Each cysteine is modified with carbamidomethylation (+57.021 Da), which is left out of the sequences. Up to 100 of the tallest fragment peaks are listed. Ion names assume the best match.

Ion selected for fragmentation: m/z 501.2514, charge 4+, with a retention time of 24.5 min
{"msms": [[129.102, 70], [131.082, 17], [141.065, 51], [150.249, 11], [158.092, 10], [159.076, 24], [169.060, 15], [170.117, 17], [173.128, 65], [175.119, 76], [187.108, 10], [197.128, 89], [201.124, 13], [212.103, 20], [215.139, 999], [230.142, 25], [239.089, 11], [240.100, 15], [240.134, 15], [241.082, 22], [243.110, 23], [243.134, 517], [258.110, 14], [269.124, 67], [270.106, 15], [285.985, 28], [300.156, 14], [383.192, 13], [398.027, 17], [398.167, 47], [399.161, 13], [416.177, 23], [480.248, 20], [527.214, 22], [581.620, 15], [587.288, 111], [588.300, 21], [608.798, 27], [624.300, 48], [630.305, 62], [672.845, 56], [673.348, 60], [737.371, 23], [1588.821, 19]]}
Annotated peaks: y1 at 175.119, y3++ at 230.142, y7++ at 480.248, y9++ at 608.798, y10++ at 672.845, y11++ at 737.371, y14+++ at 587.288, y15+++ at 630.305, b2 at 243.134, b3 at 300.156, y1-NH3 at 158.092, b4-H2O at 383.192, a2 at 215.139, internal-GT-CO at 131.082, internal-GT-H2O at 141.065, internal-GT at 159.076, internal-QE-H2O at 240.100, internal-QE at 258.110, internal-EGTQ at 416.177, y10++ 13C at 673.348
Proposed peptide: IEGTQEKQELEEEQRR [99%]
Share of listed intensity explained: 76%
Backbone bonds with an ion: 9 of 15
From protein: Transcription factor AP-4 (TFAP4, Q01664)
Species: Homo sapiens
Measured neutral mass: 2000.976 Da
Order not fixed by the main ion series: T4-Q5, Q8-E9, L10-E13, Q14-R15

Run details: organism=Homo sapiens. Fragmentation used: HCD.